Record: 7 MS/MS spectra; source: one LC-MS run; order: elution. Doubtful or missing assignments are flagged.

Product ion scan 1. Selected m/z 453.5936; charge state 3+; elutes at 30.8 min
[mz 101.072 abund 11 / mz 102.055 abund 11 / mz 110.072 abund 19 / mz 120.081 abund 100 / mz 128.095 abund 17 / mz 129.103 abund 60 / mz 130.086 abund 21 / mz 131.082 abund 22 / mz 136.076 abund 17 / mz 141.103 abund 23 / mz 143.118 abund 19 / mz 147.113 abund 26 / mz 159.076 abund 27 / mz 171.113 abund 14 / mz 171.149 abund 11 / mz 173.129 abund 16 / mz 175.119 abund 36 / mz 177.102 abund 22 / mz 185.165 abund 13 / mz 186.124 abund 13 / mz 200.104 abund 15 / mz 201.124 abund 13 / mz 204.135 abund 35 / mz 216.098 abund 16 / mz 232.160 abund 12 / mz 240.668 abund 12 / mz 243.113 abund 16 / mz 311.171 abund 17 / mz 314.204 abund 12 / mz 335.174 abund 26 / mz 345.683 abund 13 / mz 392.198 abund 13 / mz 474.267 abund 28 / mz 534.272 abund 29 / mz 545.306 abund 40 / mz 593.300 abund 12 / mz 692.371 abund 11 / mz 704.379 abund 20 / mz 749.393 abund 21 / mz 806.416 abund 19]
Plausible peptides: {"K[+57.0215]KPPFGIAQMGK": "15%", "[+57.0215]-KKPPFGIAQMGK": "10%", "KK[+57.0215]PPFGIAQMGK": "10%", "none of these": "65%"}
These differ only in where the modification sits.
Fragment assignments (first sequence): 101.07 Q immonium | 120.08 F immonium | 129.10 y_1-H2O | 130.09 y_1-NH3 | 147.11 y_1 | 186.12 y_2-H2O | 204.14 y_2 | 335.17 y_3 | 534.27 y_5 | 704.38 y_7

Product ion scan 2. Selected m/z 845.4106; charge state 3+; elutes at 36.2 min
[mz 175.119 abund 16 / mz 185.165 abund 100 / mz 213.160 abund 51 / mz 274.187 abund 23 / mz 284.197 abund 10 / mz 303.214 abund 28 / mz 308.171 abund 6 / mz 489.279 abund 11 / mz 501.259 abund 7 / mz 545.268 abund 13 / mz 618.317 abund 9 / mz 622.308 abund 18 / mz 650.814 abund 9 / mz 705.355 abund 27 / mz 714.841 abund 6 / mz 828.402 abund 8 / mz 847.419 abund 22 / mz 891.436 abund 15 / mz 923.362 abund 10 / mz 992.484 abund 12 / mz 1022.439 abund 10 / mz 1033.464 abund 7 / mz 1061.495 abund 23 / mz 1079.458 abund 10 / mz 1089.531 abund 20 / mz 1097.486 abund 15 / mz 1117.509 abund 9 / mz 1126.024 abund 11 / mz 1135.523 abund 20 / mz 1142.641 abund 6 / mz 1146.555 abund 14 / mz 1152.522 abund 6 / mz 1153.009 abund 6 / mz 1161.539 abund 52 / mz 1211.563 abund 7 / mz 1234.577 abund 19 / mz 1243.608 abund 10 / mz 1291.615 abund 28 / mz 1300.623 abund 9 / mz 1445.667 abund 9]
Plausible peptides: {"LVAEGC[+57.0215]GRYQ[+0.9840]VGPGPTWSEADRK": "95%"}
Chemical formula: C109H168N32O36S
Mass error: +3.2 ppm
Bond coverage: 14 of 22
Fragment assignments: 185.17 a_2 | 213.16 b_2 | 284.20 b_3 | 303.21 y_2 | 489.28 y_4 | 545.27 y_9^2 | 618.32 y_5 | 622.31 y_11^2 | 650.81 y_12^2 | 705.36 y_6 | 714.84 b_14-NH3^2 | 891.44 y_7 | 992.48 y_8 | 1061.50 y_19^2 | 1089.53 y_9 | 1117.51 b_10-H2O | 1126.02 y_20^2 | 1135.52 b_10 | 1146.56 y_10 | 1152.52 y_21-H2O^2 | 1153.01 y_21-NH3^2 | 1161.54 y_21^2 | 1234.58 b_11 | 1243.61 y_11 | 1291.62 b_12 | 1300.62 y_12 | 1445.67 b_14

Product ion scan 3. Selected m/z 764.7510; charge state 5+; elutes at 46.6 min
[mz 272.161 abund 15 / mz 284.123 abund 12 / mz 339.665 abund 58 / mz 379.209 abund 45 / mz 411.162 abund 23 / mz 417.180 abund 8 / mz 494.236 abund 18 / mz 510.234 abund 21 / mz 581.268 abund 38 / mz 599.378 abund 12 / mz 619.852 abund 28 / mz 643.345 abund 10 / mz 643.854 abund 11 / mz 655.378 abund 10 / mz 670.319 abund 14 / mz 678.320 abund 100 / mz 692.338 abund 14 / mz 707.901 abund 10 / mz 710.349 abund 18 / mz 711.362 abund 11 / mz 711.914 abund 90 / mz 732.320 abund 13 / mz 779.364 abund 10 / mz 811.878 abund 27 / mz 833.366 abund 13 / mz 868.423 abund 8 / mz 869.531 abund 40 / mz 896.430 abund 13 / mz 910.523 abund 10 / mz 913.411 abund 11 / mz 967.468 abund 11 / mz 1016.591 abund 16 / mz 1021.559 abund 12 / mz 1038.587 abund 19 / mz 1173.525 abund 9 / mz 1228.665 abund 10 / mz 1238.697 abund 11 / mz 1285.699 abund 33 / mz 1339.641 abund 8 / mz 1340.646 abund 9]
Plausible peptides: {"DTGHVTVWAKEDPADLEEGQEPKEFDDTPSDFGR at M+2": "85%", "none of these": "15%"}
Chemical formula: C165H241N43O62
Bond coverage: 13 of 33
Taxon: Streptomyces peucetius
Fragment assignments: 284.12 internal DPA | 339.67 y_6^2 | 379.21 y_3 | 411.16 b_4 | 494.24 y_4 | 510.23 b_5 | 581.27 y_5 | 670.32 b_12^2 | 678.32 y_6 | 692.34 b_7-H2O | 710.35 b_7 | 732.32 internal PKEFDD | 779.36 y_7 | 811.88 b_15^2 | 868.42 b_16^2 | 896.43 b_8 | 967.47 b_9 | 1339.64 b_12 | 1340.65 b_12 isotope

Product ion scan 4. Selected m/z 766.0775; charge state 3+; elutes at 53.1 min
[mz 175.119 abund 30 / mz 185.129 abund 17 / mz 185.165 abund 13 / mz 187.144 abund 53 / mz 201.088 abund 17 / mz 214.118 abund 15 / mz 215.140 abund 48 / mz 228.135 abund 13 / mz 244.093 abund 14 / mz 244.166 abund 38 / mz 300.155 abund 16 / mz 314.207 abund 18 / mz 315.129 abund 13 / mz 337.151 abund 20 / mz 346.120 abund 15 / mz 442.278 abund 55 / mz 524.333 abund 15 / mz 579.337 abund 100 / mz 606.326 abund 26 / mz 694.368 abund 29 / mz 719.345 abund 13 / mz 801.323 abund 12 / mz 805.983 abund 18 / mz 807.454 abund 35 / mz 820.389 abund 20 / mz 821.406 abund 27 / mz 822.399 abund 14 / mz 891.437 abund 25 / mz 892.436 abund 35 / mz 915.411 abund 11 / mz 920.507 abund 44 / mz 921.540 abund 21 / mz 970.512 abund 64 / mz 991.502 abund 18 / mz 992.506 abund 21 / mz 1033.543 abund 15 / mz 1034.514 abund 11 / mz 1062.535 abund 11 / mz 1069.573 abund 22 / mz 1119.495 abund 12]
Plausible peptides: {"SGGYKIGAGEIENVLLDHPAVR at M+1": "90%"}
Chemical formula: C101H163N29O32
Bond coverage: 7 of 21
Taxon: Streptomyces peucetius
Fragment assignments: 175.12 y_1 | 300.16 internal GEI | 315.13 internal GAGE | 442.28 y_4 | 579.34 y_5 | 606.33 b_6 | 694.37 y_6 | 807.45 y_7 | 1033.54 b_11

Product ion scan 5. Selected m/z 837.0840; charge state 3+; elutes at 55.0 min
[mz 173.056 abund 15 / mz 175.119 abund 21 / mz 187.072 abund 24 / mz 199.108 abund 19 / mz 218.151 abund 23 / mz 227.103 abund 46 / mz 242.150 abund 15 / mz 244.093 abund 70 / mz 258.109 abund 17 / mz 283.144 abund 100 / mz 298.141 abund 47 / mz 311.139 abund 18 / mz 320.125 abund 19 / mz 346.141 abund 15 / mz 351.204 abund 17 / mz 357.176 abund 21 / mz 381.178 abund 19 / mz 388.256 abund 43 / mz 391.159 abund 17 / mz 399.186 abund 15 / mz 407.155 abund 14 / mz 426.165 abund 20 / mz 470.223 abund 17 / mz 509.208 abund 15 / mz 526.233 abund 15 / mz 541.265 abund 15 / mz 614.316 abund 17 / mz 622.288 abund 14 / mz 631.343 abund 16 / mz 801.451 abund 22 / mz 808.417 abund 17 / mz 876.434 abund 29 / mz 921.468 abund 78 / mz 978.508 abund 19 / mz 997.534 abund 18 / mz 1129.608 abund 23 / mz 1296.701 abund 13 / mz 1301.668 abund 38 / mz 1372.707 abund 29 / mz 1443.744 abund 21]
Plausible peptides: {"YFDGALPEATAAGDAEKAVQDGLAK at M+1": "99%"}
Chemical formula: C110H170N28O39
Bond coverage: 12 of 24
Fragment assignments: 173.06 internal DG | 187.07 internal DA | 199.11 internal PE-CO | 218.15 y_2 | 227.10 internal PE | 242.15 internal GAL | 244.09 internal QD | 283.14 a_2 | 298.14 internal PEA | 311.14 b_2 | 320.13 internal FDG | 357.18 internal DGAL | 388.26 y_4 | 391.16 internal FDGA | 399.19 internal PEAT | 426.17 b_3 | 470.22 internal PEATA | 541.27 internal PEATAA | 614.32 y_6-NH3 | 631.34 y_6 | 801.45 y_8 | 808.42 y_17^2 | 921.47 y_19^2 | 1129.61 y_11 | 1301.67 y_13 | 1372.71 y_14 | 1443.74 y_15

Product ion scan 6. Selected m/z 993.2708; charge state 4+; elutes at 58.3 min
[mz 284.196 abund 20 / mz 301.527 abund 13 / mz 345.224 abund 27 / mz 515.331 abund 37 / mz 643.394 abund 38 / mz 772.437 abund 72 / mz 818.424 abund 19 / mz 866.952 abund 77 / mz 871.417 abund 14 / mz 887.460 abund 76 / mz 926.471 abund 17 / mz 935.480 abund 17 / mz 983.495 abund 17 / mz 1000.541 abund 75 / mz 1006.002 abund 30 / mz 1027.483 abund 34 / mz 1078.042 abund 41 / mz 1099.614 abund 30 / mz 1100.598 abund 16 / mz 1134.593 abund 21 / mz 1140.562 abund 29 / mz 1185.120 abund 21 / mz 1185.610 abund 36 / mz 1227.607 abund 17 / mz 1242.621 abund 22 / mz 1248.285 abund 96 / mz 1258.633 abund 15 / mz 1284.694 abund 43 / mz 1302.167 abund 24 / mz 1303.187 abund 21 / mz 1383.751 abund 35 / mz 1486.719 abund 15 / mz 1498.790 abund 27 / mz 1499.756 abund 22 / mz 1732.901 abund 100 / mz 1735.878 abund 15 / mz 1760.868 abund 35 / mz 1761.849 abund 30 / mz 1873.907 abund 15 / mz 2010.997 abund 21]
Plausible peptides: {"IIGPTTAEDRGAAISFTLGDIHPHDVGQVLDEQGIAVR at M+1": "99%"}
Chemical formula: C173H278N50O57
Bond coverage: 20 of 37
Taxon: Streptomyces peucetius
Fragment assignments: 284.20 b_3 | 345.22 y_3 | 515.33 y_5 | 643.39 y_6 | 772.44 y_7 | 818.42 y_15^2 | 866.95 y_16^2 | 887.46 y_8 | 926.47 y_17-H2O^2 | 935.48 y_17^2 | 983.50 y_18-NH3^2 | 1000.54 y_9 | 1078.04 y_20^2 | 1099.61 y_10 | 1134.59 y_21^2 | 1185.12 y_22^2 | 1227.61 b_24-NH3^2 | 1248.29 y_36^3 | 1258.63 y_23^2 | 1284.69 y_12 | 1302.17 y_24^2 | 1383.75 y_13 | 1498.79 y_14 | 1732.90 y_16 | 1735.88 y_33-NH3^2

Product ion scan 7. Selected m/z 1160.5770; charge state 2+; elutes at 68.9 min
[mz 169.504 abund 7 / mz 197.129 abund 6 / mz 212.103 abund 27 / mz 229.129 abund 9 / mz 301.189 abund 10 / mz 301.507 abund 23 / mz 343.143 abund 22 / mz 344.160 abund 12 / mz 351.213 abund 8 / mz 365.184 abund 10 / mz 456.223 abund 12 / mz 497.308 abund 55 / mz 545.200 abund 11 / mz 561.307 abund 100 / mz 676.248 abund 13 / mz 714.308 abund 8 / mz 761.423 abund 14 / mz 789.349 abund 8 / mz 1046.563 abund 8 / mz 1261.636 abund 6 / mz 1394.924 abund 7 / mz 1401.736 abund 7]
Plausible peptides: {"MSDPNMIEEIIDAVSIPVM[+15.9949]AK at M+1": "90%"}
Chemical formula: C99H167N23O34S3
Bond coverage: 6 of 20
Taxon: Streptomyces peucetius
Fragment assignments: 197.13 internal PV | 212.10 internal PN | 301.19 y_3-CH4SO | 343.14 internal PNM | 365.18 y_3 | 497.31 y_5-CH4SO | 545.20 b_5 | 561.31 y_5 | 676.25 b_6 | 714.31 internal PNMIEE | 761.42 y_7 | 1046.56 y_10

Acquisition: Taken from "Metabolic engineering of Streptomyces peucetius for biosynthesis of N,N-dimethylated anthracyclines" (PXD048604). Organism(s): Streptomyces peucetius subsp. caesius. Proteins were cut into peptides with trypsin. Spectra were recorded on Q Exactive HF using HCD fragmentation.